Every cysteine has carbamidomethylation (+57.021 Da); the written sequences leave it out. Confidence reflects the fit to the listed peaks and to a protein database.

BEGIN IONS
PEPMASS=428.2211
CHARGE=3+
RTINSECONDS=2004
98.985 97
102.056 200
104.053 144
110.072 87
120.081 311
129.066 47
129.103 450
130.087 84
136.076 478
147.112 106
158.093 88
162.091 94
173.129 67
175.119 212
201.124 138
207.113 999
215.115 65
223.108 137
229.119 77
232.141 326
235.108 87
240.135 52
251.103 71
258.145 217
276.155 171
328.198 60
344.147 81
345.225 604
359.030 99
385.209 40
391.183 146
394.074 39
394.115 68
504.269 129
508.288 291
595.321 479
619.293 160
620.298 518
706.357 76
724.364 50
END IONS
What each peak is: E immonium (102.056), M immonium (104.053), Y immonium (136.076), y1-NH3 (158.093), y1 (175.119), y2-NH3 (215.115), y2 (232.141), y3-NH3 (328.198), y3 (345.225), y4 (508.288), y5 (595.321), y6-H2O (706.357), y6 (724.364)
Proposed sequence: MKEVAESYLGR
ID confidence: high, 98%
Modifications: none
Chemical formula: C55H91N15O18S
Precursor mass error: +2.1 ppm
Neutral mass: 1281.641 Da
Residues whose order the peaks leave open: M1-A5

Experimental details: Source species: Schistosoma mansoni. Experimental condition: material: esophageal fragment; time: adult, 45 days after mouse infection. The digesting enzyme was trypsin.